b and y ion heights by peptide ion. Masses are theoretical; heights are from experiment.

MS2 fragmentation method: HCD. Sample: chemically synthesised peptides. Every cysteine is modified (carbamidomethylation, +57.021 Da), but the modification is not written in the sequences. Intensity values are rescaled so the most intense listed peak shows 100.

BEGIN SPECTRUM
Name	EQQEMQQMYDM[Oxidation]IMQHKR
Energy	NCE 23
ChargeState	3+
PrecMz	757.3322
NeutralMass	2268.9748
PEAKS
'175.119': 6 [y1]
'258.108': 31 [b2]
'619.294': 14 [y9++]
'684.815': 26 [y10++]
'699.372': 9 [y5]
'748.844': 100 [y11++]
'812.873': 59 [y12++]
'878.393': 72 [y13++]
'942.915': 63 [y14++]
'1006.944': 59 [y15++]
END SPECTRUM

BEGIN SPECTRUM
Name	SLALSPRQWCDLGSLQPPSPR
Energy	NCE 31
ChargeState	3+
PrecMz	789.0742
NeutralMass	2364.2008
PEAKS
'175.119': 7 [y1]
'201.123': 66 [b2]
'272.160': 60 [b3]
'277.158': 27 [y5++]
'341.188': 6 [y6++]
'385.245': 5 [b4]
'456.257': 12 [y4]
'472.277': 3 [b5]
'553.309': 100 [y5]
'600.303': 3 [b10++]
'657.817': 6 [b11++]
'681.368': 27 [y6]
'714.359': 3 [b12++]
'794.452': 11 [y7]
'853.489': 4 [b8]
'881.484': 14 [y8]
'938.505': 48 [y9]
'947.473': 48 [y16++]
'990.989': 53 [y17++]
'1047.526': 30 [b19++]
'1047.531': 30 [y18++]
'1083.050': 45 [y19++]
'1166.616': 11 [y11]
'1199.599': 5 [b10]
'1314.626': 8 [b11]
'1684.848': 4 [b15]
END SPECTRUM

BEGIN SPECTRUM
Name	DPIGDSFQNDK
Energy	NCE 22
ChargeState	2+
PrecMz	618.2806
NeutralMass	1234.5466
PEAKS
'147.113': 3 [y1]
'213.087': 26 [b2]
'262.140': 4 [y2]
'326.171': 39 [b3]
'376.183': 7 [y3]
'383.193': 14 [b4]
'455.699': 1 [y8++]
'498.219': 9 [b5]
'504.241': 5 [y4]
'512.241': 23 [y9++]
'560.767': 26 [y10++]
'585.251': 5 [b6]
'651.310': 7 [y5]
'732.320': 2 [b7]
'738.342': 14 [y6]
'853.369': 16 [y7]
'860.378': 4 [b8]
'910.390': 100 [y8]
'974.421': 1 [b9]
'1023.474': 17 [y9]
'1089.448': 2 [b10]
END SPECTRUM

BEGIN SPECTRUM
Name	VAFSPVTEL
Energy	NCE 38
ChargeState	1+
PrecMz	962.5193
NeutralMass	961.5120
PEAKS
'171.113': 100 [b2]
'261.145': 7 [y2]
'318.181': 38 [b3]
'362.192': 33 [y3]
'405.213': 31 [b4]
'502.266': 20 [b5]
'558.313': 34 [y5]
END SPECTRUM

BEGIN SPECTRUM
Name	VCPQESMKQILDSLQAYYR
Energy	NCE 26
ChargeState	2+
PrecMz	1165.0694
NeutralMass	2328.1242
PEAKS
'175.119': 4 [y1]
'338.182': 4 [y2]
'501.246': 5 [y3]
'572.283': 3 [y4]
'700.341': 6 [y5]
'832.333': 4 [b7]
'900.457': 37 [y7]
'1015.484': 13 [y8]
'1035.520': 100 [y17++]
'1088.486': 5 [b9]
'1115.535': 11 [y18++]
'1128.568': 16 [y9]
'1241.652': 10 [y10]
'1369.711': 13 [y11]
'1429.681': 11 [b12]
END SPECTRUM

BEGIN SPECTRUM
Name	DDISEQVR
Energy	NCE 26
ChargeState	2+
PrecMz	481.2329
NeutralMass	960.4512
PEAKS
'175.119': 5 [y1]
'231.061': 16 [b2]
'274.187': 3 [y2]
'309.664': 1 [y5++]
'344.145': 5 [b3]
'366.206': 6 [y6++]
'402.246': 8 [y3]
'423.719': 1 [y7++]
'431.177': 3 [b4]
'531.289': 17 [y4]
'560.220': 1 [b5]
'618.321': 100 [y5]
'688.278': 1 [b6]
'731.405': 19 [y6]
'787.347': 1 [b7]
'846.432': 1 [y7]
END SPECTRUM

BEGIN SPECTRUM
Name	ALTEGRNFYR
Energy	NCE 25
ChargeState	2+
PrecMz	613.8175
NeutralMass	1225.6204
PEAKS
'175.119': 93 [y1]
'185.128': 23 [b2]
'286.176': 12 [b3]
'338.182': 13 [y2]
'406.712': 100 [y6++]
'521.757': 18 [y8++]
'742.384': 12 [b7]
'889.453': 23 [b8]
'1052.516': 77 [b9]
END SPECTRUM

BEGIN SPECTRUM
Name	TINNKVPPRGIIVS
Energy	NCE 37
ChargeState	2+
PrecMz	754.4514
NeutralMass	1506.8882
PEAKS
'215.139': 14 [b2]
'329.182': 8 [b3]
'571.320': 4 [b5]
'670.388': 10 [b6]
'741.462': 5 [y7]
'838.515': 100 [y8]
'937.583': 32 [y9]
'1065.678': 11 [y10]
'1179.721': 6 [y11]
'1293.764': 7 [y12]
END SPECTRUM

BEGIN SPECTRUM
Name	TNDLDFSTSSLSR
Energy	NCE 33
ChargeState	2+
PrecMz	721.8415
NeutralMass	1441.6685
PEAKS
'175.119': 16 [y1]
'216.098': 43 [b2]
'262.151': 12 [y2]
'331.125': 100 [b3]
'375.235': 4 [y3]
'444.209': 5 [b4]
'462.267': 10 [y4]
'549.299': 22 [y5]
'559.236': 9 [b5]
'650.347': 33 [y6]
'706.304': 2 [b6]
'737.379': 81 [y7]
'884.447': 83 [y8]
'999.474': 98 [y9]
'1112.558': 28 [y10]
'1227.585': 35 [y11]
END SPECTRUM

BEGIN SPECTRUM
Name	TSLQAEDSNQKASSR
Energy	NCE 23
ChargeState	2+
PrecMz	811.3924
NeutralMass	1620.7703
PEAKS
'175.119': 9 [y1]
'349.183': 37 [y3]
'420.220': 65 [y4]
'430.230': 29 [b4]
'501.267': 26 [b5]
'596.781': 26 [y11++]
'630.309': 26 [b6]
'660.811': 60 [y12++]
'717.353': 75 [y13++]
'745.336': 69 [b7]
'877.449': 100 [y8]
'992.476': 53 [y9]
'1121.518': 47 [y10]
'1192.555': 78 [y11]
'1202.565': 17 [b11]
'1273.602': 14 [b12]
END SPECTRUM

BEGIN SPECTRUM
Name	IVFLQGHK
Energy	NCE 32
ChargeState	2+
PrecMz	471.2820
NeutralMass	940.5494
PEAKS
'147.113': 9 [y1]
'213.160': 36 [b2]
'284.172': 14 [y2]
'291.672': 1 [y5++]
'341.193': 17 [y3]
'360.228': 6 [b3]
'365.206': 13 [y6++]
'414.740': 7 [y7++]
'469.252': 16 [y4]
'582.336': 25 [y5]
'729.404': 100 [y6]
'795.451': 1 [b7]
'828.473': 21 [y7]
END SPECTRUM

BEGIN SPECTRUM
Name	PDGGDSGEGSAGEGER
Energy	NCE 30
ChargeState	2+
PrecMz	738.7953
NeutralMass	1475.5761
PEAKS
'175.119': 20 [y1]
'213.087': 52 [b2]
'270.108': 22 [b3]
'327.130': 15 [b4]
'361.183': 30 [y3]
'442.157': 77 [b5]
'529.189': 15 [b6]
'547.247': 31 [y5]
'586.210': 10 [b7]
'618.284': 30 [y6]
'705.316': 22 [y7]
'715.253': 18 [b8]
'762.338': 100 [y8]
'891.380': 30 [y9]
'948.402': 75 [y10]
'1035.434': 86 [y11]
'1150.461': 20 [y12]
'1207.482': 20 [y13]
'1264.504': 71 [y14]
'1379.531': 63 [y15]
END SPECTRUM